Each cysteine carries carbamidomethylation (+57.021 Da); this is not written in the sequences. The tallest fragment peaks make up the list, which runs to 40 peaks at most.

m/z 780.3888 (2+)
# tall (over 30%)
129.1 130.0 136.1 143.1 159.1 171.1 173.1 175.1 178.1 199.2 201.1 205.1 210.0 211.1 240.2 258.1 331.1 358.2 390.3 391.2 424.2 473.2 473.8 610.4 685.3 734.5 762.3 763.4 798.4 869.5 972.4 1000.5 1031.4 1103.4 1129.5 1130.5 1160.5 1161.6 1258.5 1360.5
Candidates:
1) SLTEEMALREPAAAA (confidence 99%)
PTMs: none
Elemental formula: C65H110N18O24S
Calculated mass: 1558.7661 Da
Matched intensity: 32%
Backbone bonds with an ion: 9 of 14
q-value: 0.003
Protein match: Dickkopf-related protein 3 (DKK3, Q9UBP4)
Organism: Homo sapiens
Residues whose order the peaks leave open: S1-L2, P11-A15
Peak annotations:
685.3 → y7
798.4 → y8
869.5 → y9
1000.5 → y10
1129.5 → y11
1258.5 → y12
201.1 → b2
762.3 → b7
1031.4 → b9
1160.5 → b10
173.1 → a2
1161.6 → b10 13C

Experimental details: The specimen is from Homo sapiens. The study asks whether pregnancy-related proteins in cerebrospinal fluid are associated with preeclampsia. CSF collected at spinal anesthesia from preeclamptic women, normotensive pregnant women and non-pregnant women was compared by label-free proteomics. Experimental condition: material: cerebrospinal fluid; clinical group: non-pregnant. Enzymatic digestion was performed using trypsin. Recorded with HCD fragmentation (instrument: Orbitrap Fusion Lumos). Fragment masses are of low resolution, good to about 0.5 m/z.